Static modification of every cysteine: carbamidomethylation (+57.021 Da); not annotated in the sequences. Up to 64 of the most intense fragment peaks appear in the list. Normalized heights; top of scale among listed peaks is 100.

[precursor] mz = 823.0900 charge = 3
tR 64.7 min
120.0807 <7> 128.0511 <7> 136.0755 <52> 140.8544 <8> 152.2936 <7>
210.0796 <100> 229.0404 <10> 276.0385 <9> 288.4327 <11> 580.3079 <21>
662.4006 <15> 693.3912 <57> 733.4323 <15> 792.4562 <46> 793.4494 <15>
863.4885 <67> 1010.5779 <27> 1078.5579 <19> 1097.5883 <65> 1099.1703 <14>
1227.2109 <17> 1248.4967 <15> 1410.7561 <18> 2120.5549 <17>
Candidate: GAVHVVVAETDYQSFAVLYLER selected as M+1 (prob. 45%); or GAVHVVVAETDYQ[Deamidated]SFAVLYLER (prob. 45%)
A deamidated peptide is hard to tell from a heavier isotope of the unmodified one.
From protein: Complement component C8 gamma chain (C8G, P07360); Residues: 121-142; Organism: Homo sapiens
Fragment assignments for the leading candidate: immonium F (120.0807); immonium Y (136.0755); y4 (580.3079); b7 (662.4006); y5 (693.3912); b8 (733.4323); y6 (792.4562); y7 (863.4885); y8 (1010.5779); b11 (1078.5579); y9 (1097.5883)

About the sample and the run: Source organism: Homo sapiens. The digesting enzyme was trypsin. Fragmentation mode: HCD.